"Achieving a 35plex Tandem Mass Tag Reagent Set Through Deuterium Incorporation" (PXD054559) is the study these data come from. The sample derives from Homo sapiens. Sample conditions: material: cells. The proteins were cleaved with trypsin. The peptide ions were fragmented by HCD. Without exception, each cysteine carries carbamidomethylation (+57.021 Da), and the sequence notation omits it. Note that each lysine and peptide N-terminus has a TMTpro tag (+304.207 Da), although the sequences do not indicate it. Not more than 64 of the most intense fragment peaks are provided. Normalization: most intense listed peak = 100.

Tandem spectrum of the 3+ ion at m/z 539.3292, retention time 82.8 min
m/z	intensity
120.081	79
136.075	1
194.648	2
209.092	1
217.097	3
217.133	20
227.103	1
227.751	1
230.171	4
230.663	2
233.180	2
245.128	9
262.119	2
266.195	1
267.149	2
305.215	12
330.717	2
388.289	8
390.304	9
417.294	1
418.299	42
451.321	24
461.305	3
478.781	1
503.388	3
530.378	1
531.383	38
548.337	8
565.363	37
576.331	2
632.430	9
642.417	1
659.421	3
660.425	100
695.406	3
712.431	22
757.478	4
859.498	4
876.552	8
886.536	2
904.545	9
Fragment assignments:
y1 +K	451.32
y2 +N	565.36
y3 +F	712.43
y4 +F	859.50
y5^2+ +P	478.78
b1 +L	418.30
b2 +I	531.38
b3 +E	660.43
b4 +P	757.48
b5 +F	904.55
y2-17	548.34
y3-17	695.41
b3-18	642.42
b5-18	886.54
a1	390.30
a2	503.39
a3	632.43
a5	876.55
int. EP-18	209.09
int. PF-28	217.13
int. EP	227.10
int. PF	245.13
int. FN	262.12
imm F	120.08
whole tag	305.22
Sequence: LIEPFFNK
ID confidence: 0.99
Other possibilities: n/a
Formula: C66[13C]14H124N12[15N]4O18 | Precursor mass error: +1.7 ppm | Explained intensity: 92% | Bonds covered: 7 of 7 | Species: Homo sapiens | Observed mass: 1614.966 Da | Order not shown by the fragments: none